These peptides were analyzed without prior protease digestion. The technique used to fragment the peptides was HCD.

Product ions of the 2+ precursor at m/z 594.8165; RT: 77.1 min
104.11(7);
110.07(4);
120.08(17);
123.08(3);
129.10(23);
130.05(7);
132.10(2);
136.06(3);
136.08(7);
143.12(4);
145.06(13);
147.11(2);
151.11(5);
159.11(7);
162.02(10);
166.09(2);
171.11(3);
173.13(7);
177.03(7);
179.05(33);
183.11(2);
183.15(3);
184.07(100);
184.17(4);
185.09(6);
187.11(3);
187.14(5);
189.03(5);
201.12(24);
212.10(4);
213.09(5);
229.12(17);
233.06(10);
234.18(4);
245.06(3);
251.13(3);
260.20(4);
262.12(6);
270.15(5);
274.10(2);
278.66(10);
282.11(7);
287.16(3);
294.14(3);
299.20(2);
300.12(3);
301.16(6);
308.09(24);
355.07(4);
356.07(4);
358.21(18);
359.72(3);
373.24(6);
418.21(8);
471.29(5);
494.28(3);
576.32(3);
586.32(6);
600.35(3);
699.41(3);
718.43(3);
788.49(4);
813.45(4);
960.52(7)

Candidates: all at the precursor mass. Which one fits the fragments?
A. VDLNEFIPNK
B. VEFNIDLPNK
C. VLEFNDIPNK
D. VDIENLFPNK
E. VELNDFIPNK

Choice B (VEFNIDLPNK).

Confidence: high, 99%
Peak annotations:
imm F 120.08
y1-H2O 129.10
y1 147.11
a2 201.12
b2 229.12
y3 358.21
y4 471.29
y5 586.32
y6 699.41
y7 813.45
y8 960.52